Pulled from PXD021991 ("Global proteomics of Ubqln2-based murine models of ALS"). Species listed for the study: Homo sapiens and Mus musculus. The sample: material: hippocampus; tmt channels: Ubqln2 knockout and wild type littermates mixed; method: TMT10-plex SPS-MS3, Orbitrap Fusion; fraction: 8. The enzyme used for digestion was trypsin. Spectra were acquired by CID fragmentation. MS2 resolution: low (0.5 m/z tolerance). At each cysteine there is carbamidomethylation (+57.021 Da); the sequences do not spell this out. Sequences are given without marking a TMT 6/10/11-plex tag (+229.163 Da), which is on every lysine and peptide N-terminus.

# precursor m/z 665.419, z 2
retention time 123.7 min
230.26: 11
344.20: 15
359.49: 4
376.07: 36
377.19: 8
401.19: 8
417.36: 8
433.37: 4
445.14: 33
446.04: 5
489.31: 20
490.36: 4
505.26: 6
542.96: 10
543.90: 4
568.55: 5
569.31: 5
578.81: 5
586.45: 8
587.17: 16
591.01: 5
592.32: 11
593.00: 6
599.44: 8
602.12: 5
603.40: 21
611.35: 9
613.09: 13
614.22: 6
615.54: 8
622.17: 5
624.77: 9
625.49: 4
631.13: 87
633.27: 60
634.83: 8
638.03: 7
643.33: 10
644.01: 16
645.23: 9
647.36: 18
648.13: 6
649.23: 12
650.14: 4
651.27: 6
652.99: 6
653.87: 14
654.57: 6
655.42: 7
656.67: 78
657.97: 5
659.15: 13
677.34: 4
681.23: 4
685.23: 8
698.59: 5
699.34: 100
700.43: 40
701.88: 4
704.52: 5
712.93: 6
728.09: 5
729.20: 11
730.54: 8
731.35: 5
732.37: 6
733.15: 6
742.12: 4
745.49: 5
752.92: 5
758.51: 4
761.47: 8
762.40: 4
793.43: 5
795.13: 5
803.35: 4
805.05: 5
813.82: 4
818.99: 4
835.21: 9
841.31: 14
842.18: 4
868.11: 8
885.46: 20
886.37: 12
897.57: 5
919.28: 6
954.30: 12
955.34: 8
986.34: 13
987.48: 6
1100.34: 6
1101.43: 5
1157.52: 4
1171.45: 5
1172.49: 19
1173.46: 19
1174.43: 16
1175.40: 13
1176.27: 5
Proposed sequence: NTWPILK
Conf.: 95%
Explained intensity: 45% | Bond coverage: 5 of 6 | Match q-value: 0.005
Labelled peaks: 344.20: b1, 376.07: y1, 377.19: y1 iso1, 445.14: b2, 446.04: b2 iso1, 489.31: y2, 490.36: y2 iso1, 613.09: b3-H2O, 631.13: b3, 656.67: precursor-H2O 2+, 699.34: y4, 700.43: y4 iso1, 841.31: b5, 842.18: b5 iso1, 885.46: y5, 886.37: y5 iso1, 954.30: b6, 955.34: b6 iso1, 986.34: y6, 987.48: y6 iso1